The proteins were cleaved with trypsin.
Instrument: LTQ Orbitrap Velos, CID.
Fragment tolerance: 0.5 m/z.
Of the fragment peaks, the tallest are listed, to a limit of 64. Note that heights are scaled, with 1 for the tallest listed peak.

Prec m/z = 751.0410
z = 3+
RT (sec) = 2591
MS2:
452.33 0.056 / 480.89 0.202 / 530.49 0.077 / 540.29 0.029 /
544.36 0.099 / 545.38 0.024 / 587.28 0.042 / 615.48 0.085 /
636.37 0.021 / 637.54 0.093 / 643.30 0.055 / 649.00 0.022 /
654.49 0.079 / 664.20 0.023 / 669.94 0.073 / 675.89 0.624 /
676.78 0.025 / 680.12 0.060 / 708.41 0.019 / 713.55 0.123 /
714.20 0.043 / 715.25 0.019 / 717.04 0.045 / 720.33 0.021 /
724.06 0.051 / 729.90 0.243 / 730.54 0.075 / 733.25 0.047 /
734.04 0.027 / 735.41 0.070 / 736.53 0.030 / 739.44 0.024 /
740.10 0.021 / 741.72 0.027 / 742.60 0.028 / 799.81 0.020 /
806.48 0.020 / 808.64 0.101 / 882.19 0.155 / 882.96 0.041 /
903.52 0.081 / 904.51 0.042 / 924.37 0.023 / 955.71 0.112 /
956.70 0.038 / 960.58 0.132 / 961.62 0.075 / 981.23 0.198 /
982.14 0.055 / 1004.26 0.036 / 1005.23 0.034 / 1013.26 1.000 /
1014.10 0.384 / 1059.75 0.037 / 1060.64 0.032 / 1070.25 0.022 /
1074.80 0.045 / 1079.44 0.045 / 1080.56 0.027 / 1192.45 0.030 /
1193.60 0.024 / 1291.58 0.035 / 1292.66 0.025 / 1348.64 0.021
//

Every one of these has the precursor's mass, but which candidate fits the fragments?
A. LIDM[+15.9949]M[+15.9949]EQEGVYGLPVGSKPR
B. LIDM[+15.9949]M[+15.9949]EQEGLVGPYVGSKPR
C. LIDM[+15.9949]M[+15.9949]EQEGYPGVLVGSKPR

B, which is LIDM[+15.9949]M[+15.9949]EQEGLVGPYVGSKPR.

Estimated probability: 99%
Peak assignments:
1013.26 y18^2
675.89 y18^3
480.89 y9^2
882.19 y16^2
960.58 y9
713.55 y19^3
955.71 y17^2
808.64 y15^2
544.36 y5
637.54 b11-18^2 or y17^3
615.48 y12^2
903.52 y8
530.49 y10^2
961.62 y9 iso1
680.12 y13^2
643.30 y6
1079.44 b9
904.51 y8 iso1
1059.75 y10
1291.58 b11
1192.45 b10
1080.56 b9 iso1
1292.66 b11 iso1
1193.60 b10 iso1
545.38 y5 iso1
636.37 b5
1348.64 b12
806.48 y7